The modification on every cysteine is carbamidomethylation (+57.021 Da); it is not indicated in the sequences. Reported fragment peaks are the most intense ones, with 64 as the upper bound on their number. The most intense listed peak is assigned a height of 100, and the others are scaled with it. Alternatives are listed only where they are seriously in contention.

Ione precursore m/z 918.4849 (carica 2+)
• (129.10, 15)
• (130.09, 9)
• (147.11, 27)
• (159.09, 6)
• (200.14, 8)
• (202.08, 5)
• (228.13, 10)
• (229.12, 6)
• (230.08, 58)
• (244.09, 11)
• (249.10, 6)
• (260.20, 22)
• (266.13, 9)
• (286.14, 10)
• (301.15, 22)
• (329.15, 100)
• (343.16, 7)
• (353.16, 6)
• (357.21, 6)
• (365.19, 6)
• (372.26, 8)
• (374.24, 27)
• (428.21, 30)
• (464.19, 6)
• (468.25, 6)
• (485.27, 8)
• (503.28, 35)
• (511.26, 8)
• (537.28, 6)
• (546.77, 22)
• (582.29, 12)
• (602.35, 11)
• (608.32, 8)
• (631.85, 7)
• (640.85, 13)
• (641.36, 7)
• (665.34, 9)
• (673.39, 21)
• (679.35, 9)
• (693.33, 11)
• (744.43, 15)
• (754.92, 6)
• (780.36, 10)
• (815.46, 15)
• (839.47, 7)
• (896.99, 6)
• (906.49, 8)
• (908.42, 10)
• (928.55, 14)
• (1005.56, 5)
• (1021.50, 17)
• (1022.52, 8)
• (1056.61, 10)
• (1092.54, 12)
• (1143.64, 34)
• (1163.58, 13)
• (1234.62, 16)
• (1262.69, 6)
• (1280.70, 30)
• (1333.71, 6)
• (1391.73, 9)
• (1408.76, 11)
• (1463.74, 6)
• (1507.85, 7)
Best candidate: [Carbamyl]-DAVVQHSQLAAAVENLK, probability 0.99
Mods: carbamylation on the N-terminus
Molecular formula: C78H130N24O27
Monoisotopic mass: 1834.9537 Da
Share of listed intensity explained: 86%
Organism: Homo sapiens
Neutral mass: 1834.955 Da
Matched peaks:
147.11  y1
260.20  y2
374.24  y3
503.28  y4
602.35  y5
673.39  y6
744.43  y7
815.46  y8
928.55  y9
1056.61  y10
1143.64  y11
1280.70  y12
640.85  y12++
1408.76  y13
839.47  y16++
230.08  b2
329.15  b3
428.21  b4
693.33  b6
780.36  b7
908.42  b8
1021.50  b9
511.26  b9++
1092.54  b10
546.77  b10++
1163.58  b11
582.29  b11++
1234.62  b12
129.10  y1-H2O
130.09  y1-NH3
357.21  y3-NH3
485.27  y4-H2O
1262.69  y12-H2O
631.85  y12-H2O++
1391.73  y13-NH3
202.08  a2
301.15  a3
665.34  a6
200.14  internal-VQ-CO
228.13  internal-VQ
229.12  internal-VE
244.09  internal-EN
266.13  internal-QH
343.16  internal-VEN
353.16  internal-QHS
365.19  internal-VQH

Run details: The sample analysed here came from Homo sapiens. Recorded for this sample: clinical group: histologically normal; time: adult; material: monocytes; extract: basic reversed-phase peptide fractionation; method: basic reversed-phase fractionation, LTQ Orbitrap Elite; fraction: 11. Protease: trypsin. Dissociation method: HCD.